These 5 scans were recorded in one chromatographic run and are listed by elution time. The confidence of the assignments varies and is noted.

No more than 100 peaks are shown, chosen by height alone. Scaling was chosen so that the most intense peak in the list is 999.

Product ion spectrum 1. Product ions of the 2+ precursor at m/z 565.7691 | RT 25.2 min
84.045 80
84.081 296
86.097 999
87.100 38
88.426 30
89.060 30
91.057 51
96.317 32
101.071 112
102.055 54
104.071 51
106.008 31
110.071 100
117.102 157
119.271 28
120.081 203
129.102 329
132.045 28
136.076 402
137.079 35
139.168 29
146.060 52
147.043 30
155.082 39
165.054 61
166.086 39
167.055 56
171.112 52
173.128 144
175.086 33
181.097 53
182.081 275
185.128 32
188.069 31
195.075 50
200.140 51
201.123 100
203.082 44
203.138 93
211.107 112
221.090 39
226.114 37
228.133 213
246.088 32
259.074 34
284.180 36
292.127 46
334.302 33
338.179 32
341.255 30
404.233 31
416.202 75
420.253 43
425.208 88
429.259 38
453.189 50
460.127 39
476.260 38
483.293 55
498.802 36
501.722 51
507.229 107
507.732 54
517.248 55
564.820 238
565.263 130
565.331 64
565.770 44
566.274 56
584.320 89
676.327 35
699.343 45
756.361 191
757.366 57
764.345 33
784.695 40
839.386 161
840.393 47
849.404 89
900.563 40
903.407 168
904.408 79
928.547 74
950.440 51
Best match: VQM[Oxidation]GDFVRY (prob. 99%)
Mods: oxidation on M3
Calculated mass: 1129.5226 Da
Stretches of unproven order: V1-Q2, F6-V7
Marked peaks: immonium Y (136.076), y1 (182.081), b2 (228.133), immonium F (120.081), y6 (756.361), y7 (903.407), immonium Q (101.071), b2-NH3 (211.107), y8-H2O(2+) (507.229), y4 (584.320), immonium Q-NH3 (84.045), y7+i (904.408), y6+i (757.366), precursor(2+)+i (566.274), y8-H2O(2+)+i (507.732), a2 (200.140), y5 (699.343), precursor(2+) (565.770), immonium Y+i (137.079), y2 (338.179)

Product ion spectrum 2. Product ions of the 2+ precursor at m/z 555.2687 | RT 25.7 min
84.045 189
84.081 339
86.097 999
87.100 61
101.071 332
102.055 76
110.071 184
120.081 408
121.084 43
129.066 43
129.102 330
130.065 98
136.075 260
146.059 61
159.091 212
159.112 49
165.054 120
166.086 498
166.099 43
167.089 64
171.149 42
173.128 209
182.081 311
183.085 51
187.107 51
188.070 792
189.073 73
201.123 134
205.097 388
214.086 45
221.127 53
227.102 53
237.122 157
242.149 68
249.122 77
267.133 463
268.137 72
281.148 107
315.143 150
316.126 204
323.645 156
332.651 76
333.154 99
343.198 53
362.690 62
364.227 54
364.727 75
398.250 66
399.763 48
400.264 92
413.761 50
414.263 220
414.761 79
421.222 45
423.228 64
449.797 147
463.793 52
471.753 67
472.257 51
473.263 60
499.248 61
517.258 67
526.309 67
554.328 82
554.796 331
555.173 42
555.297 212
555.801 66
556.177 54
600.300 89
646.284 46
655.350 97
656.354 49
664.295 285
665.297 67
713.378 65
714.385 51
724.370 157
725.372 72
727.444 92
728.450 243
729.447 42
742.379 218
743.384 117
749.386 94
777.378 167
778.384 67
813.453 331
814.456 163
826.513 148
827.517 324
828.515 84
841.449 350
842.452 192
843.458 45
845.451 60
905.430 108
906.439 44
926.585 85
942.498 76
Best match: KTGETM[Oxidation]IQW (prob. 99%)
Mods: oxidation on M6
Calculated mass: 1108.5223 Da
Stretches of unproven order: K1-T5
Marked peaks: immonium L/I (86.097), y1 (205.097), b8-CH4SO (841.449), immonium K-NH3 (84.081), immonium Q (101.071), b6 (664.295), immonium W (159.091), y2-NH3 (316.126), b8-CH4SO+i (842.452), immonium E-H2O (84.045), b7 (777.378), b6-H2O(2+) (323.645), y2-H2O (315.143), b8 (905.430), y2 (333.154), a7 (749.386), b6-CH4SO (600.300), b6(2+) (332.651), immonium E (102.055), b7+i (778.384), b5 (517.258), b6+i (665.297), b7-CH4SO (713.378), immonium L/I+i (87.100), b5-H2O (499.248), b7-CH4SO+i (714.385), b6-H2O (646.284), b8-CH4SO+2i (843.458), b8+i (906.439)

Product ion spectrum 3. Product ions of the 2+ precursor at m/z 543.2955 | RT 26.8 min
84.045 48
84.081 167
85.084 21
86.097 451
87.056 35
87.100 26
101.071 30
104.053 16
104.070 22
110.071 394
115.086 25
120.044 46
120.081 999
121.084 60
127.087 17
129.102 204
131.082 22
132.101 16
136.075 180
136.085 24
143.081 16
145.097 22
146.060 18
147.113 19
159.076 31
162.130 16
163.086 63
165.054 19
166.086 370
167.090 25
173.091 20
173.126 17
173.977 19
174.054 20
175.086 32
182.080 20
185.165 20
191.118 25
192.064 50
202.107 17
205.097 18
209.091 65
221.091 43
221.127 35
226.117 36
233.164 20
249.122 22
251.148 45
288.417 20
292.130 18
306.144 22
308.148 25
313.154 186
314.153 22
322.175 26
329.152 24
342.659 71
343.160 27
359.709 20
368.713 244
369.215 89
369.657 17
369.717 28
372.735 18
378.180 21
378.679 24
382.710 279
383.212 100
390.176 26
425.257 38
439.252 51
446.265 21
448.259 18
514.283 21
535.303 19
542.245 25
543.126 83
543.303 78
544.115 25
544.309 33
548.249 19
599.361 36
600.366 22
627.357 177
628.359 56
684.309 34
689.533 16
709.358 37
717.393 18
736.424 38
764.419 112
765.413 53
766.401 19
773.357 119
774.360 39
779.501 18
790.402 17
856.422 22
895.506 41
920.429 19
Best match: KTTQAPHRF (prob. 45%) or ALELSGQPVAT (prob. 10%) or something unlisted (prob. 45%)
More than one sequence is compatible with the scan.
Marked peaks (top candidate): immonium F (120.081), immonium H (110.071), y1 (166.086), b7(2+) (382.710), b6 (627.357), immonium K-NH3 (84.081), b7 (764.419), b7(2+)+i (383.212), precursor(2+) (543.303), immonium F+i (121.084), b6+i (628.359), b7+i (765.413), immonium Q-NH3 (84.045), a7 (736.424), a6 (599.361), b4-H2O(2+) (221.127), immonium Q (101.071), y2 (322.175), y1+i (167.090), a6+i (600.366), y7 (856.422), immonium K-NH3+i (85.084)

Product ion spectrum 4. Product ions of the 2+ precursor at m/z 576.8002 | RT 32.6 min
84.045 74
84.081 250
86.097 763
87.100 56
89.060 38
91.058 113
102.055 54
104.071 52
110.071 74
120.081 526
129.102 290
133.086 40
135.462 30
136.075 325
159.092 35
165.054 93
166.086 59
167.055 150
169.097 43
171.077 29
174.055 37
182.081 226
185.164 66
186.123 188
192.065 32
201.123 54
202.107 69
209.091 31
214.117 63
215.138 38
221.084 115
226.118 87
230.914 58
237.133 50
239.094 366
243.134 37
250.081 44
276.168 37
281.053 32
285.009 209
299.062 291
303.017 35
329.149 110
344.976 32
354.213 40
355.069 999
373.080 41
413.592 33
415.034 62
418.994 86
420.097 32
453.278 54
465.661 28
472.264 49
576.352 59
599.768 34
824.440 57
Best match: PQKVIEEFY (prob. 99%)
Mods: none
Calculated mass: 1151.5863 Da
Stretches of unproven order: P1-Q2, I5-E7
Marked peaks: immonium L/I (86.097), immonium F (120.081), immonium Y (136.075), immonium K-NH3 (84.081), y1 (182.081), y2 (329.149), b2 (226.118), immonium E-H2O (84.045), immonium L/I+i (87.100), b4 (453.278), immonium E (102.055), b3 (354.213), b2-NH3 (209.091)

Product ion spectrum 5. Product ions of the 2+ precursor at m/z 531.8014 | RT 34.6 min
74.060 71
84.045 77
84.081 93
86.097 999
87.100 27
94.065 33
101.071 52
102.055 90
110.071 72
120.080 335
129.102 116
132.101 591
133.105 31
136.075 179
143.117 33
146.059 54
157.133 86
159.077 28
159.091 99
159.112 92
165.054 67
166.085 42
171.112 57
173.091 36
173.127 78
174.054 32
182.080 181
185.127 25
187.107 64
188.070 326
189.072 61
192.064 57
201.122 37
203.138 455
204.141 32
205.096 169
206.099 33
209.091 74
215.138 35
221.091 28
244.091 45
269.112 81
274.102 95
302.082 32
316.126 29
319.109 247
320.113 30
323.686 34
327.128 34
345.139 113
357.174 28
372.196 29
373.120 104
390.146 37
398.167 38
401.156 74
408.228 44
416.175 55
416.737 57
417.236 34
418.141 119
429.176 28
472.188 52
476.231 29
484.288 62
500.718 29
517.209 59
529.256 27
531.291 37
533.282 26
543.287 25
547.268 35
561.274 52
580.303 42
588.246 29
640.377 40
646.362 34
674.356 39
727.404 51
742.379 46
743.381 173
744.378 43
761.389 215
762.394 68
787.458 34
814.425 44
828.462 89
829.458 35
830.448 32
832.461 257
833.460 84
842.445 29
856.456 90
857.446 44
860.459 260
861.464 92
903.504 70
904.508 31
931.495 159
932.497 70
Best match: FQREISVAL (prob. 99%)
Mods: none
Calculated mass: 1061.5869 Da
Stretches of unproven order: F1-Q2, R3-E4
Marked peaks: immonium L/I (86.097), y1 (132.101), y2 (203.138), immonium F (120.080), b7 (860.459), a7 (832.461), b6 (761.389), b6-H2O (743.381), b8 (931.495), b7+i (861.464), immonium E (102.055), a7+i (833.460), immonium E-H2O (84.045), a8 (903.504), b8+i (932.497), b6+i (762.394), immonium Q (101.071), b4 (561.274), b6-H2O+i (744.378), b5 (674.356), y7 (787.458), a5 (646.362), y2+i (204.141), y1+i (133.105), a8+i (904.508), b6-H2O(2+) (372.196), b7-H2O (842.445), immonium L/I+i (87.100), a4 (533.282), y2-H2O (185.127)

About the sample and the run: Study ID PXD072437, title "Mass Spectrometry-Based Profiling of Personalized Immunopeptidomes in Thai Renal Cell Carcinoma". The sample is from Homo sapiens. Immunopeptidomes of renal cell carcinoma tumours from 13 patients were profiled to find tumour-specific HLA class I ligands and neoantigens. Patient exome sequencing gave personalised protein databases. Peptides were identified by database search and de novo sequencing, and each tumour's peptides were fractionated and run as a fraction series. Tissue pulverised and lysed; HLA class I complexes immunopurified with W6/32 antibody on Protein G; peptides eluted in 10% acetic acid; offline RP-HPLC into 11 pooled fractions; nano LC-MS/MS on Q Exactive, label-free. Sample details: material: kidney tumour tissue; clinical group: renal cell carcinoma; extract: HLA class I immunopeptides (W6/32 immunoprecipitation); fraction: 4. The peptides under study were measured in the absence of a protease digestion step. The spectra were recorded on Q Exactive HF.